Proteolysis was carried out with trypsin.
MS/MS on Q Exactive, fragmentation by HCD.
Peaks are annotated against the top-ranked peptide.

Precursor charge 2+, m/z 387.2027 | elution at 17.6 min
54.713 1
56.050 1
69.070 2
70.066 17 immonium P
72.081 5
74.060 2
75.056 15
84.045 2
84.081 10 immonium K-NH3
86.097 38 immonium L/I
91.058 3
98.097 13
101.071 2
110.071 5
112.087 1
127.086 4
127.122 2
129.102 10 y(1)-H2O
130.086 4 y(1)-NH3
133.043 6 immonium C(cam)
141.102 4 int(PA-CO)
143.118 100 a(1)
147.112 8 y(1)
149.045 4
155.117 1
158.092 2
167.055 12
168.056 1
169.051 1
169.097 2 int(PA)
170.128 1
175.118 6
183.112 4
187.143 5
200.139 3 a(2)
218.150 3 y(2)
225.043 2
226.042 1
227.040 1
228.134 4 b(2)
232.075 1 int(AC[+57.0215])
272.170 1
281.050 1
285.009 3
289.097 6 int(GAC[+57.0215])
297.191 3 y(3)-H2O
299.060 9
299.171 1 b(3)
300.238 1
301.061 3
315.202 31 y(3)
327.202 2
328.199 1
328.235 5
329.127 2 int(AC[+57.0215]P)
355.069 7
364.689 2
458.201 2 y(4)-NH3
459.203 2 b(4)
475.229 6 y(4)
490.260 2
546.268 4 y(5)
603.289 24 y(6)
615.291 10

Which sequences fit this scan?
[+57.0215]-IGAC[+57.0215]PAK (90%)